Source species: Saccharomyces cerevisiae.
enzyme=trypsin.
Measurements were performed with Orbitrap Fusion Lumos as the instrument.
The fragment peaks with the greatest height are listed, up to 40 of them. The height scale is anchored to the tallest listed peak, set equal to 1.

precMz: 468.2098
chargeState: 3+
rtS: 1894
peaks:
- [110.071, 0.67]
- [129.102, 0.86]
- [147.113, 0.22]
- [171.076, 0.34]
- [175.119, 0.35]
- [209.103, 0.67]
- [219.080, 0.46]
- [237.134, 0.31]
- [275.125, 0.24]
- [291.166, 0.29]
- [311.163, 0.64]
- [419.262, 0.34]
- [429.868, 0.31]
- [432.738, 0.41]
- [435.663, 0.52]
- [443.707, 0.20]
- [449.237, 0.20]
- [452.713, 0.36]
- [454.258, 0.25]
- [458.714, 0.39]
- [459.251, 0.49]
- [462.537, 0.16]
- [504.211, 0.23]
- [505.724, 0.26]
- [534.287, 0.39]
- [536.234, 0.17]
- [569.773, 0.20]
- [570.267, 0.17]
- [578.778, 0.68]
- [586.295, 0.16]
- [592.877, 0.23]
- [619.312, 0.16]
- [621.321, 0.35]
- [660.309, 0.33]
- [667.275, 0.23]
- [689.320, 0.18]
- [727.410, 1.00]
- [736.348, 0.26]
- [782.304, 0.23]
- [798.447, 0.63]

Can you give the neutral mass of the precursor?
Evaluating 3 × (m/z − 1.00728) gives 1401.608 Da.

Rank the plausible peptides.
- DMKEYDSDKGSK (99%)

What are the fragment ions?
129.102: y1-18, 147.113: y1, 219.080: a2, 291.166: y3, 311.163: y6(2+), 419.262: y4, 429.868: y11(3+), 462.537: prec-17(3+), 504.211: b4, 505.724: y9-18(2+), 534.287: y5, 536.234: int. KEYD, 569.773: y10-18(2+), 570.267: y10-17(2+), 578.778: y10(2+), 621.321: y6, 667.275: b5, 736.348: y7, 782.304: b6